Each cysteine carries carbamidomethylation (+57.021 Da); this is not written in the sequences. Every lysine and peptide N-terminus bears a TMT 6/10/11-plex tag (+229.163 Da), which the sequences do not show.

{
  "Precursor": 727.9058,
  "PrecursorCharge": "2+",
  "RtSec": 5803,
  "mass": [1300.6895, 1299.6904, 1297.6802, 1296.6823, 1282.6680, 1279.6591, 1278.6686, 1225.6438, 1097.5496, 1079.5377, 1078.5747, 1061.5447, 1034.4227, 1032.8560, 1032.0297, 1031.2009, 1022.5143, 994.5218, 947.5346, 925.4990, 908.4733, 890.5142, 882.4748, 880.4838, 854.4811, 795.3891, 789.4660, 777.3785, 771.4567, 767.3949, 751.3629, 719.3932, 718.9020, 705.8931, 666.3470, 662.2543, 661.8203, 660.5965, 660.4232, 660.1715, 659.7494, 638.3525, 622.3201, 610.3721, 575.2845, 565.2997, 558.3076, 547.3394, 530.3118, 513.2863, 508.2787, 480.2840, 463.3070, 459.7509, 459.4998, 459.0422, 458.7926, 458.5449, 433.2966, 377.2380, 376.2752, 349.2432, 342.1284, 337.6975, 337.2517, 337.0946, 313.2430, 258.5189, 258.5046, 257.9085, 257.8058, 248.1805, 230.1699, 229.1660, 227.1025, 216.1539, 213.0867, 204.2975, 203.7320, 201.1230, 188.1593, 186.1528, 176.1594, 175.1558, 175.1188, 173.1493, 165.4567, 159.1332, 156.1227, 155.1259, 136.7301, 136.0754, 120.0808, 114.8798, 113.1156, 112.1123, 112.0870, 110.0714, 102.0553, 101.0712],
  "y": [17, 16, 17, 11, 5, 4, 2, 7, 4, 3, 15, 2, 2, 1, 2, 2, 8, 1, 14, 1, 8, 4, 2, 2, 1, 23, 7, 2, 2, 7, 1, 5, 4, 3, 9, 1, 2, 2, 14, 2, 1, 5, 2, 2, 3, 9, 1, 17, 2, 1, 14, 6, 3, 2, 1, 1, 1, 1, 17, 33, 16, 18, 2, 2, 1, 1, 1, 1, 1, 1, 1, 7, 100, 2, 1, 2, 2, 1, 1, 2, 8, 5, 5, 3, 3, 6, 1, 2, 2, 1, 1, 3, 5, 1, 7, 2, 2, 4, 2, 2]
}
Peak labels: 376.2752 -> y1, 433.2966 -> y2, 547.3394 -> y3, 660.4232 -> y4, 789.4660 -> y5, 890.5142 -> y6, 947.5346 -> y7, 1078.5747 -> y8, 377.2380 -> b1, 508.2787 -> b2, 565.2997 -> b3, 666.3470 -> b4, 795.3891 -> b5, 908.4733 -> b6, 1022.5143 -> b7, 1079.5377 -> b8, 530.3118 -> y3-NH3, 771.4567 -> y5-H2O, 777.3785 -> b5-H2O, 349.2432 -> a1, 480.2840 -> a2, 638.3525 -> a4, 767.3949 -> a5, 880.4838 -> a6, 994.5218 -> a7, 718.9020 -> parent-H2O++, 719.3932 -> parent-NH3++, 102.0553 -> immonium E, 120.0808 -> immonium F, 230.1699 -> whole tag
Putative IDs:
  FMGTELNGK: 99%
Calculated monoisotopic mass: 1453.8005 Da | Cleavages seen: 8 of 8 | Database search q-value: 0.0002 | Order not shown by the fragments: none

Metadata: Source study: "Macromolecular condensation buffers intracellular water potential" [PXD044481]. Species: Mus musculus. Recorded for this sample: material: primary lung fibroblasts; tmt channels: control, hypoosmotic, hyperosmotic, low temperature, high temperature (duplicates) mixed in one run. The protease used was trypsin. Which instrument and fragmentation? Q Exactive and HCD.